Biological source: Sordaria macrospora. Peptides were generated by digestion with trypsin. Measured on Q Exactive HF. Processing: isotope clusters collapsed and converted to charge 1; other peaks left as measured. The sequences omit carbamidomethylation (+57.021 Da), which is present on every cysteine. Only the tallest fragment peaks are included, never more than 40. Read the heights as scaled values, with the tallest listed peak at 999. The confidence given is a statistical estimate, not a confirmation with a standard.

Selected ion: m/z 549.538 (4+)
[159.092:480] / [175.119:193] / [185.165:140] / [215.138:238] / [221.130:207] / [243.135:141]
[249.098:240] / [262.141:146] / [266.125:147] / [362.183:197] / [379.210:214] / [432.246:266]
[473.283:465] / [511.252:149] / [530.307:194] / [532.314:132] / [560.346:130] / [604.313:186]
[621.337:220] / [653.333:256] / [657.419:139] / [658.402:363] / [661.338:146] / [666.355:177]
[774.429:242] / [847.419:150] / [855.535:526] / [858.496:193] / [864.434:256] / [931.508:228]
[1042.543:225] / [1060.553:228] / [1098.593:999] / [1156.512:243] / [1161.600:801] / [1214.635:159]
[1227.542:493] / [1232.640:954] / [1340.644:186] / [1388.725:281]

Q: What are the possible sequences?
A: QHILEWGVATEEELKGLDK
Certainty: secure

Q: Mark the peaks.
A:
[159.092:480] [W immonium] / [175.119:193] [unknown] / [185.165:140] [unknown] / [215.138:238] [internal LE-CO] / [221.130:207] [unknown] / [243.135:141] [internal LE]
[249.098:240] [b2-NH3] / [262.141:146] [y2] / [266.125:147] [b2] / [362.183:197] [b3-NH3] / [379.210:214] [b3] / [432.246:266] [y4]
[473.283:465] [unknown] / [511.252:149] [unknown] / [530.307:194] [unknown] / [532.314:132] [unknown] / [560.346:130] [y5] / [604.313:186] [b5-NH3]
[621.337:220] [b5] / [653.333:256] [unknown] / [657.419:139] [unknown] / [658.402:363] [unknown] / [661.338:146] [unknown] / [666.355:177] [y12++]
[774.429:242] [unknown] / [847.419:150] [b7-NH3] / [855.535:526] [unknown] / [858.496:193] [unknown] / [864.434:256] [b7] / [931.508:228] [y8]
[1042.543:225] [y9-H2O] / [1060.553:228] [y9] / [1098.593:999] [unknown] / [1156.512:243] [unknown] / [1161.600:801] [y10] / [1214.635:159] [y11-H2O]
[1227.542:493] [unknown] / [1232.640:954] [y11] / [1340.644:186] [unknown] / [1388.725:281] [y13]

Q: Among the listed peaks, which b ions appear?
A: b2, b3, b5 and b7.

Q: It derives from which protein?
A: Pyruvate dehydrogenase E1 component subunit alpha, mitochondrial (SMACR_05316, A0A8S8ZWJ1), residues 348 to 366.

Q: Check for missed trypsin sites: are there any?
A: 1 missed, following K15.

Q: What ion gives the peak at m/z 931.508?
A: m/z 931.508: y8, the last 8 residues (EELKGLDK), charge 1+.